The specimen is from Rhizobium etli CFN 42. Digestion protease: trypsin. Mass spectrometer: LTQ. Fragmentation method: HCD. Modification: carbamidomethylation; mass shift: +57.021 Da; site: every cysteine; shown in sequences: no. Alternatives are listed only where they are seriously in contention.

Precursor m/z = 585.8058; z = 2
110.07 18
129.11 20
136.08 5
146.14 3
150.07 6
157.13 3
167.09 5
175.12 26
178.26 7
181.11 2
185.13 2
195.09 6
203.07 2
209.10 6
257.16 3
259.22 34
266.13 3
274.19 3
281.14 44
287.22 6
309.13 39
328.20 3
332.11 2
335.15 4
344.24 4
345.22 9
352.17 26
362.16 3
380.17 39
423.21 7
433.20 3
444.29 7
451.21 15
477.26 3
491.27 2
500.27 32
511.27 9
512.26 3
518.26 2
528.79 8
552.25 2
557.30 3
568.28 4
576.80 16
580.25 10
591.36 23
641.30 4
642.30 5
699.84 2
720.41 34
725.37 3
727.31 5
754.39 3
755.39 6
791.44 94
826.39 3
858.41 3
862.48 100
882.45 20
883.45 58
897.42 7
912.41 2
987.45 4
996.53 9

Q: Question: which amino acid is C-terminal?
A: R, arginine.

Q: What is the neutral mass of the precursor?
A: Using (m/z − 1.00728) × 2, the mass is 1169.597 Da.

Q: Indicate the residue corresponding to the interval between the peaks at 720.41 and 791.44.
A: The residue mass of alanine (A) is 71.04, which matches the gap of 71.03.

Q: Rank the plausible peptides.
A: GGGHAAEFVAVR
Estimated confidence: 0.99

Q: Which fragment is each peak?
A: 862.48 = y8; 791.44 = y7; 281.14 = a4; 309.13 = b4; 380.17 = b5; 720.41 = y6; 500.27 = y9^2+; 352.17 = a5; 175.12 = y1; 591.36 = y5; 110.07 = immonium H; 576.80 = precursor-H2O^2+; 451.21 = b6; 580.25 = b7; 345.22 = y3; 528.79 = y10^2+; 444.29 = y4; 897.42 = b10; 423.21 = a6; 209.10 = internal HA; 195.09 = internal GH; 167.09 = internal GH-CO; 727.31 = b8; 362.16 = b5-H2O; 826.39 = b9; 557.30 = y11^2+; 266.13 = internal GHA; 274.19 = y2; 257.16 = y2-NH3; 433.20 = b6-H2O; 328.20 = y3-NH3; 491.27 = y9-H2O^2+; 181.11 = internal HA-CO; 552.25 = a7